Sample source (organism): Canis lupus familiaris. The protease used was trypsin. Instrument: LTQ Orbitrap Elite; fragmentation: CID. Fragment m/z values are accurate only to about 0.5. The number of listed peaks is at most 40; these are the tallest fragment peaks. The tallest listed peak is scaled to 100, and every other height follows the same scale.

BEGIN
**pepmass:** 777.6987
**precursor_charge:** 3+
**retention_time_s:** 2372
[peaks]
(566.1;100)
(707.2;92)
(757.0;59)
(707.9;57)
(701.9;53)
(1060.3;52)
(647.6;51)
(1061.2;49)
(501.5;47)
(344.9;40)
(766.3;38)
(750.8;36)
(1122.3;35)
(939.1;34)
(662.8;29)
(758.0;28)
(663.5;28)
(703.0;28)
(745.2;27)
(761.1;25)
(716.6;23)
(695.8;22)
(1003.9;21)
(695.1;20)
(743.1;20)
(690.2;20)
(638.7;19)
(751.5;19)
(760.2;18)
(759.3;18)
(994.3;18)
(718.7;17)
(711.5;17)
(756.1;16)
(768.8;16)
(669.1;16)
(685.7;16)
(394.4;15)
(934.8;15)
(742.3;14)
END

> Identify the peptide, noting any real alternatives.
VLNEM(+15.99)RC(+47.98)QYETLVENNRR (0.85); or something unlisted (0.15)

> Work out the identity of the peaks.
ion	m/z
y5^2	344.9
y6^2	394.4
y8^2	501.5
y9^2	566.1
y10^2	647.6
y15^3	669.1
y16^3	707.2
y11^2	711.5
b11^2	716.6
b6-NH3	742.3
b6	759.3
y16^2	1060.3

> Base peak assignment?
The ion observed at m/z 566.1 is y9^2. It represents the last 9 residues (ETLVENNRR), charge 2+.

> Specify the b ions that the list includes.
b6 and b11.

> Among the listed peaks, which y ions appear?
y5, y6, y8, y9, y10, y11, y15 and y16.

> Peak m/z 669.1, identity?
The annotation at m/z 669.1 is y15^3, which stands for the last 15 residues (EMRCQYETLVENNRR), charge 3+.